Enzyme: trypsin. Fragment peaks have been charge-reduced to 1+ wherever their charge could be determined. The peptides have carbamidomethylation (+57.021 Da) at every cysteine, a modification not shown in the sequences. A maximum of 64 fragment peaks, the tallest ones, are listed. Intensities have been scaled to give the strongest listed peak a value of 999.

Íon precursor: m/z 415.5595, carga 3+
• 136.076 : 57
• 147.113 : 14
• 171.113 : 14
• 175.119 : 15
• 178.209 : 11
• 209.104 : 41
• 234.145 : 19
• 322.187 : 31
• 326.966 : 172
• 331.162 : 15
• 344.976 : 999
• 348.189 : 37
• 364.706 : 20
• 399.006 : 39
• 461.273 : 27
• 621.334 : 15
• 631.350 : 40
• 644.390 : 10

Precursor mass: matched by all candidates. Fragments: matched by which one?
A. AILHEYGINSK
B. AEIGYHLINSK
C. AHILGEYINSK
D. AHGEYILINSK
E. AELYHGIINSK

AHILGEYINSK, candidate C.

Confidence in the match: 99%
Ion assignments: 147.113 (y1+), 234.145 (y2+), 348.189 (y3+), 461.273 (y4+), 209.104 (b2+), 322.187 (b3+), 621.334 (b6+), 331.162 (y3-NH3+), 136.076 (imm(Y))